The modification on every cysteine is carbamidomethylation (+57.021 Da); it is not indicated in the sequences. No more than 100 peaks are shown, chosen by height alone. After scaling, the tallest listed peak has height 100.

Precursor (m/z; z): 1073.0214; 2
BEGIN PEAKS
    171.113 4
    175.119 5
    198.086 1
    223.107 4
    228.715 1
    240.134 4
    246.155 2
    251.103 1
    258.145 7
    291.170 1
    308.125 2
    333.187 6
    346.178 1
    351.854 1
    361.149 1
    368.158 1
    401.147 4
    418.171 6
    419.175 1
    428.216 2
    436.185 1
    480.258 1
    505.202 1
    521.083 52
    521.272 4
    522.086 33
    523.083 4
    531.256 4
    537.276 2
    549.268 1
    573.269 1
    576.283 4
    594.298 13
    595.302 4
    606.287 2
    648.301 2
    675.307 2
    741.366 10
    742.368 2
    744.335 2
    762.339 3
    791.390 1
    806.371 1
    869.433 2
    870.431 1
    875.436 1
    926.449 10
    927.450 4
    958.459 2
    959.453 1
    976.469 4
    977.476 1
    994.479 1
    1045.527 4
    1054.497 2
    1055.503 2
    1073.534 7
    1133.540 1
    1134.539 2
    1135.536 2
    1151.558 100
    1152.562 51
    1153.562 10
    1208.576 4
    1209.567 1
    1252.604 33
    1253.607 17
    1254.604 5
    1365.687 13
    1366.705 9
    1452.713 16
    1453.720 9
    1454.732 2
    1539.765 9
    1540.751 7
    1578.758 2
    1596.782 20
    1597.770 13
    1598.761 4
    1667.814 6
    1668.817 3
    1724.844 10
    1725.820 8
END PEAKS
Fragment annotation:
* 175.12 = y(1) +R
* 246.16 = y(2) +A
* 333.19 = y(3) +S
* 480.26 = y(4) +F
* 537.28 = y(5) +G
* 594.30 = y(6) +G
* 741.37 = y(7) +F
* 869.43 = y(8) +Q
* 926.45 = y(9) +G
* 1054.50 = y(10) +Q
* 1151.56 = y(11) +P
* 576.28 = y(11)^2+
* 1252.60 = y(12) +T
* 1365.69 = y(13) +L
* 1452.71 = y(14) +S
* 1539.77 = y(15) +S
* 1596.78 = y(16) +G
* 1667.81 = y(17) +A
* 1724.84 = y(18) +G
* 171.11 = b(2) +GL
* 258.15 = b(3) +S
* 549.27 = b(6) +YGA
* 606.29 = b(7) +G
* 994.48 = b(11)
* 1133.54 = y(11)-H2O
* 1134.54 = y(11)-NH3
* 1578.76 = y(16)-H2O
* 240.13 = b(3)-H2O
* 531.26 = b(6)-H2O
* 675.31 = b(8)-H2O
* 762.34 = b(9)-H2O
* 875.44 = b(10)-H2O
* 976.47 = b(11)-H2O
* 521.27 = a(6)
* 223.11 = int(SY-CO)
* 251.10 = int(SY)
* 308.13 = int(SYG)
* 595.30 = y(6) M+1
* 742.37 = y(7) M+1
* 870.43 = y(8) M+1
* 927.45 = y(9) M+1
* 977.48 = b(11)-H2O M+1
* 1055.50 = y(10) M+1
* 1135.54 = y(11)-NH3 M+1
* 1152.56 = y(11) M+1
* 1153.56 = y(11) M+2
* 1253.61 = y(12) M+1
* 1254.60 = y(12) M+2
* 1453.72 = y(14) M+1
* 1454.73 = y(14) M+2
* 1668.82 = y(17) M+1
Likeliest peptide: GLSYGAGSSLTPQGQFGGFSAR [0.99]
Modifications: none; Formula: C94H141N27O31; Calculated monoisotopic mass: 2144.0287 Da; Precursor mass error: -0.2 ppm; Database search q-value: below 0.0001

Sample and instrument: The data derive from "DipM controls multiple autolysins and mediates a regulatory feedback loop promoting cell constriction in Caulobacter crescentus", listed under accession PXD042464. Species sampled: Caulobacter vibrioides. Experimental condition: strain: NA1000 derivative; material: cells; extract: anti-FLAG co-immunoprecipitation after formaldehyde crosslinking. Digest: trypsin. Instrument and fragmentation method: Q Exactive Plus, HCD.